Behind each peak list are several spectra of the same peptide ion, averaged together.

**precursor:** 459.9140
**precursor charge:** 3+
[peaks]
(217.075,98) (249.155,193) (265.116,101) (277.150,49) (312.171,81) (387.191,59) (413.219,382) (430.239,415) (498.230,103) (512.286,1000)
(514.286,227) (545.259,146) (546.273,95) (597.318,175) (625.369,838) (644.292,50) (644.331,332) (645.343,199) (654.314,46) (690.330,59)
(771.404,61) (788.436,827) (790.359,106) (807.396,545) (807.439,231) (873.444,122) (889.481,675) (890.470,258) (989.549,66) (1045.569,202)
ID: GQFGVTYLVTHR
Certainty: firm
Molecular formula: C63H96N18O17 | Calculated mass: 1376.7201 Da | Explained intensity: 63%
Peak labels:
512.286 → y(4)
625.369 → y(5)
788.436 → y(6)
889.481 → y(7)
413.219 → y(3)
890.470 → y(7) M+1
514.286 → y(9)-18^2
1045.569 → y(9)
249.155 → internal YL-28
265.116 → internal TY
312.171 → y(2)
771.404 → y(6)-17
277.150 → internal YL

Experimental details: Sample origin: Zea mays. Fragmentation used: CID.